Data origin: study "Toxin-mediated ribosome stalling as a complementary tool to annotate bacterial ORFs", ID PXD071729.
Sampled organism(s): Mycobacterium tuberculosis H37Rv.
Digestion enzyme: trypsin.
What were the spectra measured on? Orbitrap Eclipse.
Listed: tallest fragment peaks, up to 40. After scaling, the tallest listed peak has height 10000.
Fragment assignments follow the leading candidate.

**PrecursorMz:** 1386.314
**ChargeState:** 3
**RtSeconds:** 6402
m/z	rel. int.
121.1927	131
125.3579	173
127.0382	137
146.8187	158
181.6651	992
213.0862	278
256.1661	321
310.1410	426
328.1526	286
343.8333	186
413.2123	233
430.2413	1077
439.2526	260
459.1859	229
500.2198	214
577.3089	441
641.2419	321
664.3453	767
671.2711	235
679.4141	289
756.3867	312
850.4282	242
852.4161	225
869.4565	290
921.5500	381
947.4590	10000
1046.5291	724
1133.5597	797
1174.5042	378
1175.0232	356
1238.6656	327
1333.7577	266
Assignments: int(PD) at 213.09; b3 at 256.17; int(PDP) at 310.14; int(PET) at 328.15; y4-NH3 at 413.21; y4 at 430.24; int(PVLE) at 439.25; y5 at 577.31; int(PDPDTD) at 641.24; y6 at 664.35; int(PETMPD) at 671.27; b7 at 679.41; b9 at 921.55; y9 at 947.46; y10 at 1046.53; y11 at 1133.56; y22++ at 1174.50; b12 at 1238.67
Candidates:
1. GVVINPVLETSEIPETMPDPDTDDEGC[+57.0215]LSVPGESFPTGR (prob. 90%)
PTMs: carbamidomethylation on C27 | Molecular formula: C177H278N44O67S2 | Calculated mass: 4155.9140 Da | Matched intensity: 82% | Protein: Peptide deformylase (def, P9WIJ3) | Precursor neutral mass: 4155.920 Da | Order taken from the database: G1-V3, I4-V7, L8-E9, T10-E12, I13-M17, P18-L28, P31-E33, P36-R39